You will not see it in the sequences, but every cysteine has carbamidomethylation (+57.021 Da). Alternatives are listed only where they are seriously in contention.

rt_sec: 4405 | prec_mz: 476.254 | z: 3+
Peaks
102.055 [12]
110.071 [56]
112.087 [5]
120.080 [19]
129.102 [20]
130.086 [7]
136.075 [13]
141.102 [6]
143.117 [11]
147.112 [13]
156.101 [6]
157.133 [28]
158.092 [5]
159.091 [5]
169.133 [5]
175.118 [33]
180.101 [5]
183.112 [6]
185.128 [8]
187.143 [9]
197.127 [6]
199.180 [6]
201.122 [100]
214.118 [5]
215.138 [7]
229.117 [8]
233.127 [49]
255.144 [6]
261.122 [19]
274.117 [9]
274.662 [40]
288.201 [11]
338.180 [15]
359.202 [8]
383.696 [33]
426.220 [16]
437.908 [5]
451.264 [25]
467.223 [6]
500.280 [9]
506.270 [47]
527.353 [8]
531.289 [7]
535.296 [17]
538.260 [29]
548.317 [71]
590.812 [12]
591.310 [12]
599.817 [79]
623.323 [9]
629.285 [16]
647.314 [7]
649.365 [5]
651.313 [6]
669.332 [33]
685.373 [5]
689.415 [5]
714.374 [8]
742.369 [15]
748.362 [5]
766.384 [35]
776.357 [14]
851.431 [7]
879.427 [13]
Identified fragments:
175.118 y1
288.201 y2
451.264 y3
548.317 y4
274.662 y4++
685.373 y5
535.296 y8++
599.817 y9++
437.908 y10+++
229.117 b2
629.285 b5
742.369 b6
879.427 b7
158.092 y1-NH3
531.289 y4-NH3
590.812 y9-H2O++
591.310 y9-NH3++
201.122 a2
714.374 a6
851.431 a7
233.127 int PY-CO
261.122 int PY
102.055 imm. E
110.071 imm. H
112.087 imm. R-NH3
136.075 imm. Y
Assignment: DIEDRLHPYLR - 0.99
Modified residues: none
Calculated monoisotopic mass: 1425.7365 Da
Cleavages seen: 9 of 10
Protein match: Desmoplakin b (LOC115591463, A0A671W225)
Protein positions: 3919-3929
Residues whose order the peaks leave open: D4-R5

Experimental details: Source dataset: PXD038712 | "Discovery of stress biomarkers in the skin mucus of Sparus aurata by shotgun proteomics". Material from Sparus aurata was analysed. Gilthead seabream were exposed to mild and more intense levels of different stressors (overcrowding, repeated net-handling, hypoxia) in triplicate tanks, with four fish per tank sampled. Skin mucus proteomes were profiled by shotgun proteomics to find minimally invasive stress biomarkers and stress-related pathway changes. Sample conditions: material: skin mucus; treatment: hypoxia. Cleavage enzyme: trypsin. For these measurements the instrument was Q Exactive.